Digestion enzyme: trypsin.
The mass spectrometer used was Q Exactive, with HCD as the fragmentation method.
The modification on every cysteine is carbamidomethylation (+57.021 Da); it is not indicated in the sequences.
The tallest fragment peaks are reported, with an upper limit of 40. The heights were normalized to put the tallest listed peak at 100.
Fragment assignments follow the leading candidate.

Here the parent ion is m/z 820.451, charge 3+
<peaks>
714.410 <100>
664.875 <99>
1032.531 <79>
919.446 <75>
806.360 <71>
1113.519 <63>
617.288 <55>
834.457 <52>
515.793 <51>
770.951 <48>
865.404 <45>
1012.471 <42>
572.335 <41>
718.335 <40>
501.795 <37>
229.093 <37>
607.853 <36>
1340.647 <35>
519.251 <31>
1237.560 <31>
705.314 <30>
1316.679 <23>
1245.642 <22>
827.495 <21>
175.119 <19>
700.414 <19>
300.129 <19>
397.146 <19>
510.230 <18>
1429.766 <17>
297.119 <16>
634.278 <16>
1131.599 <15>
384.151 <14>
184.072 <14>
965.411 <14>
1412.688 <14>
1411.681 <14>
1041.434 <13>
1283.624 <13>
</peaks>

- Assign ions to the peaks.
  175.119 is y1 | 519.251 is y5 | 634.278 is y6 | 705.314 is y7 | 806.360 is y8 | 919.446 is y9 | 1032.531 is y10 | 1131.599 is y11 | 1245.642 is y12 | 1316.679 is y13 | 1429.766 is y14 | 834.457 is b8 | 515.793 is b10^2 | 572.335 is b11^2 | 607.853 is b12^2 | 664.875 is b13^2 | 714.410 is b14^2 | 770.951 is b15^2 | 827.495 is b16^2

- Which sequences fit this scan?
  AVATRPTHPVLANVLLTADAGTDR
Reliability: firm, 99%

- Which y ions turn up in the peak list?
  y1, y5, y6, y7, y8, y9, y10, y11, y12, y13 and y14.

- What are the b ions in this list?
  b8, b10, b11, b12, b13, b14, b15 and b16.

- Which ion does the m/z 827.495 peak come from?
  The m/z 827.495 peak is b16^2, meaning the first 16 residues (AVATRPTHPVLANVLL), charge 2+.